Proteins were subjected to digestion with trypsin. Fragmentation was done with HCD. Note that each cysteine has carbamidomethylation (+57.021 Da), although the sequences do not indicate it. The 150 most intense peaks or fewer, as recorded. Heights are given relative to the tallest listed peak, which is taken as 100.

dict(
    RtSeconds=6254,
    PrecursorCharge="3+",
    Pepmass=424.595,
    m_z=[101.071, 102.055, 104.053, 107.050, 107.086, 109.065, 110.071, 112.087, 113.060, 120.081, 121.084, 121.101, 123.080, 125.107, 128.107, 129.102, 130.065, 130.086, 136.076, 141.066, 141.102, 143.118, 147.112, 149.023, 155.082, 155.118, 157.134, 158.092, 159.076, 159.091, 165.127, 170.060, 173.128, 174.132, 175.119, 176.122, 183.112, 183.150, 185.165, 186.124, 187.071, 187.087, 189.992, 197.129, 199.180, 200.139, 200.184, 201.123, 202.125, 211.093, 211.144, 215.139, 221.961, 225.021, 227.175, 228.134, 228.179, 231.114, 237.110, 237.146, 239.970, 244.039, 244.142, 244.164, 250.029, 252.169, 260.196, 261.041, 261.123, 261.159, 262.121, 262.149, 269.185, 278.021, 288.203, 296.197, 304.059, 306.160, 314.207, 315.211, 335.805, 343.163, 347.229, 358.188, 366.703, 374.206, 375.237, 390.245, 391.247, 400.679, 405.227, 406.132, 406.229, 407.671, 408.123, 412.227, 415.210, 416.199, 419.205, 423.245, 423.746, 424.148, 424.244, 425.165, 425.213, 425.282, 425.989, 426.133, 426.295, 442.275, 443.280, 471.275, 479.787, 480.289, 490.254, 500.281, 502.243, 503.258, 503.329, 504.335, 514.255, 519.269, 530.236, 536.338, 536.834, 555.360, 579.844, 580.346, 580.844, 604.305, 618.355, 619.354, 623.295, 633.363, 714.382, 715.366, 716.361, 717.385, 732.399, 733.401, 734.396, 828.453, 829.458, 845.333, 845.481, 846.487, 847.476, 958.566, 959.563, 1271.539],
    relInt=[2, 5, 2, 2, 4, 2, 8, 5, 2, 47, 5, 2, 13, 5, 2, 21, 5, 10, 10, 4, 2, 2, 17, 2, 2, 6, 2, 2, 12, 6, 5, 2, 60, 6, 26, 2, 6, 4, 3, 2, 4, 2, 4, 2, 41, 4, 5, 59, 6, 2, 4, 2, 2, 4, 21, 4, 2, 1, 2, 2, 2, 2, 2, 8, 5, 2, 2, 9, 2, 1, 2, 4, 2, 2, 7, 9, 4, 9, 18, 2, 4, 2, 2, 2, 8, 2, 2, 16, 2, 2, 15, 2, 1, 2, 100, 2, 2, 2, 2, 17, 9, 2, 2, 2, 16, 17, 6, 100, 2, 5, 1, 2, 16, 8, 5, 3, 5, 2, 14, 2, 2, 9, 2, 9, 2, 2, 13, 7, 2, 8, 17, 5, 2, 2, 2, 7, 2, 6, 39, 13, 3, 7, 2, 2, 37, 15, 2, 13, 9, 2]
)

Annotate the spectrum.
112.087,immonium R-NH3
129.102,y1-H2O
130.086,y1-NH3
147.112,y1
173.128,a2
174.132,a2 isotope
183.112,b2-H2O
199.180,internal-LL-CO
200.139,internal-LN-CO
200.184,internal-LL-CO isotope
201.123,b2
202.125,b2 isotope
227.175,internal-LL
228.134,internal-LN
228.179,internal-LL isotope
244.142,internal-SR
252.169,y4++
296.197,b3-H2O
314.207,b3
315.211,b3 isotope
343.163,internal-LND
358.188,y6-NH3++
366.703,y6++
390.245,y3
391.247,y3 isotope
471.275,y8-NH3++
479.787,y8++
480.289,y8++ isotope
503.329,y4
504.335,y4 isotope
579.844,y10++
580.346,y10++ isotope
580.844,y10++ 2nd isotope
618.355,y5
619.354,y5 isotope
714.382,y6-H2O
715.366,y6-NH3
732.399,y6
733.401,y6 isotope
828.453,y7-NH3
829.458,y7-NH3 isotope
845.481,y7
846.487,y7 isotope
958.566,y8
959.563,y8 isotope

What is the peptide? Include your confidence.
1. LSLLLNDISRK: very strong

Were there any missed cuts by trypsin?
1, namely after R10.

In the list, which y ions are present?
y1, y3, y4, y5, y6, y7, y8 and y10.